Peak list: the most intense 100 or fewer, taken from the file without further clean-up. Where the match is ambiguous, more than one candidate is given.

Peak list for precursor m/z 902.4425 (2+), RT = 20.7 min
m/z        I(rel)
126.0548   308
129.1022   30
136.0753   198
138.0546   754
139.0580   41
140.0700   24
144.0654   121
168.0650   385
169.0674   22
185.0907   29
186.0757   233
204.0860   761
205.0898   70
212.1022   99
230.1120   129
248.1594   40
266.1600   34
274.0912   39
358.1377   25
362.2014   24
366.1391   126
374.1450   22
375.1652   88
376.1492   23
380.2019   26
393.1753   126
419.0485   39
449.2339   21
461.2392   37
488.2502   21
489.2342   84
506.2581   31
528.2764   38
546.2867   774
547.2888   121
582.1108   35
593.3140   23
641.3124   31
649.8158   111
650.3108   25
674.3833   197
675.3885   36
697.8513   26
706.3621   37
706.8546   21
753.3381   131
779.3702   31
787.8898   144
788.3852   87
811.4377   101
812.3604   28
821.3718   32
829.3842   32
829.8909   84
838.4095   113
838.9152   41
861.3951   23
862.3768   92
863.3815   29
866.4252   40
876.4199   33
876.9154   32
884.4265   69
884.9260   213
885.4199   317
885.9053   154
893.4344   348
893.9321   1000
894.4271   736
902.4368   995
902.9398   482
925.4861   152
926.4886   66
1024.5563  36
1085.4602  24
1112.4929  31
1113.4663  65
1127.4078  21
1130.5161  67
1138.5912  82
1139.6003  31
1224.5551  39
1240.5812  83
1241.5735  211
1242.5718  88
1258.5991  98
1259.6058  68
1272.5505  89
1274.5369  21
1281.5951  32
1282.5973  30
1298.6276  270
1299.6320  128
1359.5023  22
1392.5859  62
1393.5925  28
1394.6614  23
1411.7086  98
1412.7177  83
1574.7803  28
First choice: QTYIC(cam)NVNHKPSNTK [99%]
Modified residues: carbamidomethylation on C5
Monoisotopic mass: 1802.8734 Da
Precursor mass error: -1.6 ppm
Matched intensity: 65%
Bond coverage: 14 of 14
Precursor neutral mass: 1802.870 Da
Order not fixed by the main ion series: none
Marked peaks:
y1-H2O: 129.1022
imm(Y): 136.0753
internal PS: 185.0907
b2-H2O: 212.1022
b2: 230.1120
y2: 248.1594
internal HK: 266.1600
y3: 362.2014
b3-H2O: 375.1652
b3-NH3: 376.1492
internal NHK: 380.2019
b3: 393.1753
y4: 449.2339
b4-H2O: 488.2502
b4-NH3: 489.2342
b4: 506.2581
y5-H2O: 528.2764
y5: 546.2867
y5 iso1: 547.2888
y11-NH3^2: 641.3124
y11^2: 649.8158
y6: 674.3833
y6 iso1: 675.3885
y12-NH3^2: 697.8513
y12^2: 706.3621
y13-NH3^2: 779.3702
y13^2: 787.8898
y13^2 iso1: 788.3852
y7: 811.4377
b14^2: 829.3842
y14-NH3^2: 829.8909
y14^2: 838.4095
y14^2 iso1: 838.9152
b7-H2O: 861.3951
b7-NH3: 862.3768
b7-NH3 iso1: 863.3815
precursor-H2O^2: 893.4344
precursor-NH3^2: 893.9321
precursor-NH3^2 iso1: 894.4271
precursor^2: 902.4368
precursor^2 iso1: 902.9398
y8: 925.4861
y8 iso1: 926.4886
y9: 1024.5563
b9-H2O: 1112.4929
b9-NH3: 1113.4663
b9: 1130.5161
y10: 1138.5912
y10 iso1: 1139.6003
b10-H2O: 1240.5812
b10-NH3: 1241.5735
b10-NH3 iso1: 1242.5718
b10: 1258.5991
b10 iso1: 1259.6058
y11-NH3: 1281.5951
y11-NH3 iso1: 1282.5973
y11: 1298.6276
y11 iso1: 1299.6320
y12-NH3: 1394.6614
y12: 1411.7086
y12 iso1: 1412.7177
y13: 1574.7803

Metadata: Organism(s): Homo sapiens. Sample conditions: material: serum antibodies; extract: desmoglein affinity-purified (bound) fraction; method: LC-MS/MS, Q Exactive Plus. The technique used to fragment the peptides was HCD.